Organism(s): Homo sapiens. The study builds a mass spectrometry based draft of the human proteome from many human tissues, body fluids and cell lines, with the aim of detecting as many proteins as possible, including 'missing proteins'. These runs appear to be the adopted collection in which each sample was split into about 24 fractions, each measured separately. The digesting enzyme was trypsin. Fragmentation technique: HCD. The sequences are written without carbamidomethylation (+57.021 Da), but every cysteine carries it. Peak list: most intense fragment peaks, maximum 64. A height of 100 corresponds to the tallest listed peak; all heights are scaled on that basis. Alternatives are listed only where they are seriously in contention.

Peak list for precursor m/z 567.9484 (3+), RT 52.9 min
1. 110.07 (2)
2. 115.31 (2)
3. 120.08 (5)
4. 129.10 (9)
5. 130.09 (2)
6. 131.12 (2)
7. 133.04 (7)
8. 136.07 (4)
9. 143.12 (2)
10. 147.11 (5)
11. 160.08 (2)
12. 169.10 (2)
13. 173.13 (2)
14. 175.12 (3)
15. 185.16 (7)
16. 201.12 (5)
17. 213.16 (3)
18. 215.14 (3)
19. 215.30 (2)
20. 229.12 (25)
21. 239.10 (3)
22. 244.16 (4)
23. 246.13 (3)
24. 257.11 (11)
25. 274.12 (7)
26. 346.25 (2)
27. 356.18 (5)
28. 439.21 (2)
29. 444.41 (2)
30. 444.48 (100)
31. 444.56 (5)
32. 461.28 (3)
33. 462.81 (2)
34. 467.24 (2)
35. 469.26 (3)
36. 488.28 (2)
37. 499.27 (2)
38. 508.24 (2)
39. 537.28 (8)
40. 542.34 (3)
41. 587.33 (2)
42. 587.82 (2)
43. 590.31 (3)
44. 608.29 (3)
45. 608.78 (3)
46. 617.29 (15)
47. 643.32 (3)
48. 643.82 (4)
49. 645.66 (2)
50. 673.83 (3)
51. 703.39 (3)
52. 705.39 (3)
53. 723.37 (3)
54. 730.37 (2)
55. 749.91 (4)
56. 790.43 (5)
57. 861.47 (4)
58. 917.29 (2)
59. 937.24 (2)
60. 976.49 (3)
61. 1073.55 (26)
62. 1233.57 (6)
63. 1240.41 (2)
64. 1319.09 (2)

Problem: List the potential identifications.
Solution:
1. [Acetyl]-DVVICPDASLEDAKK, almost certain

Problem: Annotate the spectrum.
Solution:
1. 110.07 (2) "?"
2. 115.31 (2) "?"
3. 120.08 (5) "?"
4. 129.10 (9) "y1-H2O+"
5. 130.09 (2) "y1-NH3+"
6. 131.12 (2) "?"
7. 133.04 (7) "imm C(cam)"
8. 136.07 (4) "?"
9. 143.12 (2) "?"
10. 147.11 (5) "y1+"
11. 160.08 (2) "?"
12. 169.10 (2) "?"
13. 173.13 (2) "?"
14. 175.12 (3) "?"
15. 185.16 (7) "?"
16. 201.12 (5) "?"
17. 213.16 (3) "?"
18. 215.14 (3) "?"
19. 215.30 (2) "?"
20. 229.12 (25) "a2+"
21. 239.10 (3) "b2-H2O+"
22. 244.16 (4) "?"
23. 246.13 (3) "?"
24. 257.11 (11) "b2+"
25. 274.12 (7) "?"
26. 346.25 (2) "y3+"
27. 356.18 (5) "b3+"
28. 439.21 (2) "?"
29. 444.41 (2) "?"
30. 444.48 (100) "?"
31. 444.56 (5) "?"
32. 461.28 (3) "y4+"
33. 462.81 (2) "?"
34. 467.24 (2) "?"
35. 469.26 (3) "b4+"
36. 488.28 (2) "?"
37. 499.27 (2) "?"
38. 508.24 (2) "?"
39. 537.28 (8) "y10++"
40. 542.34 (3) "?"
41. 587.33 (2) "?"
42. 587.82 (2) "?"
43. 590.31 (3) "y5+"
44. 608.29 (3) "y11-H2O++"
45. 608.78 (3) "y11-NH3++"
46. 617.29 (15) "y11++"
47. 643.32 (3) "?"
48. 643.82 (4) "?"
49. 645.66 (2) "?"
50. 673.83 (3) "y12++"
51. 703.39 (3) "y6+"
52. 705.39 (3) "?"
53. 723.37 (3) "y13++"
54. 730.37 (2) "?"
55. 749.91 (4) "?"
56. 790.43 (5) "y7+"
57. 861.47 (4) "y8+"
58. 917.29 (2) "?"
59. 937.24 (2) "?"
60. 976.49 (3) "y9+"
61. 1073.55 (26) "y10+"
62. 1233.57 (6) "y11+"
63. 1240.41 (2) "?"
64. 1319.09 (2) "?"

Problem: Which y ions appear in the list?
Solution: y1, y3, y4, y5, y6, y7, y8, y9, y10, y11, y12 and y13.

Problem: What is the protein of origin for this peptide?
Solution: Parkinson disease protein 7 (PARK7, Q99497), residues 49 to 63.